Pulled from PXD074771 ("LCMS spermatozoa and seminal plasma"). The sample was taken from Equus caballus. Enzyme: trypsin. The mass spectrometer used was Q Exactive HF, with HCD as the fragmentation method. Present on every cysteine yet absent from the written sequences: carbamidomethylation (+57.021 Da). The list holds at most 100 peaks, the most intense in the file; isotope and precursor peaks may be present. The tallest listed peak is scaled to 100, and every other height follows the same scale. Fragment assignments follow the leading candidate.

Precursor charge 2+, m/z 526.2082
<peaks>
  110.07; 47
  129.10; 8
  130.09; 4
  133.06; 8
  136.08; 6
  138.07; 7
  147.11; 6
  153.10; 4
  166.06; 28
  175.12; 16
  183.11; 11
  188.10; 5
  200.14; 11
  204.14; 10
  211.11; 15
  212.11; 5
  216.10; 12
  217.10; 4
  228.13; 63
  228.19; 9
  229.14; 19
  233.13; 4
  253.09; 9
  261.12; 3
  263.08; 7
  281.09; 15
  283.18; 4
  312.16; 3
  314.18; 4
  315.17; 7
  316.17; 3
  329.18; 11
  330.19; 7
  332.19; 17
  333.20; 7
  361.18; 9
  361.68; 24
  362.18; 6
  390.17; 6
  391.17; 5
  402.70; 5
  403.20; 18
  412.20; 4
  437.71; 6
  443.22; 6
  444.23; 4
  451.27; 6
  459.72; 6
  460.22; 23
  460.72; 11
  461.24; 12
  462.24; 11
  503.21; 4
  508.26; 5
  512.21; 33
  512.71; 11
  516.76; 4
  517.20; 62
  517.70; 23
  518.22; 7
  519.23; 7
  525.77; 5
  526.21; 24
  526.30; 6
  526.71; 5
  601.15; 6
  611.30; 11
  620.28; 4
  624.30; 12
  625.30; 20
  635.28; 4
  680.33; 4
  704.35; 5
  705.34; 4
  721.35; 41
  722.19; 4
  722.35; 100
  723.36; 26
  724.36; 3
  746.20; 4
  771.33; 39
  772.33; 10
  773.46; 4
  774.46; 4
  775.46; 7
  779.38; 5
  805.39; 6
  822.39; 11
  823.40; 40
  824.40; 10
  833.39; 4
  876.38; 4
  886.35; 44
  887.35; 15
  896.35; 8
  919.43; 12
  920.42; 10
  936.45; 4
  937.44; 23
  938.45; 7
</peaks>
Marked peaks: y1 +R 175.12, y3 +YI 451.27, y4 +C 611.30, y5 +C 771.33, y6 +D 886.35, b1 +(fo)-H 166.06, b2 +D 281.09, b4 +CC 601.15, b2-H2O 263.08, b5-H2O 746.20, a1 138.07, a2 253.09, prec-H2O++ 517.20, prec++ 526.21, immonium H 110.07, immonium Y 136.08, prec-H2O++ isotope 517.70, prec++ isotope 526.71, y5 isotope 772.33, y6 isotope 887.35
Hits:
* (fo)-HDCCYIR | 85%
Molecular formula: C42H62N14O14S2; Intensity explained: 30%; Backbone bonds with an ion: 5 of 6; Measured neutral mass: 1050.402 Da; Order not shown by the fragments: Y5-I6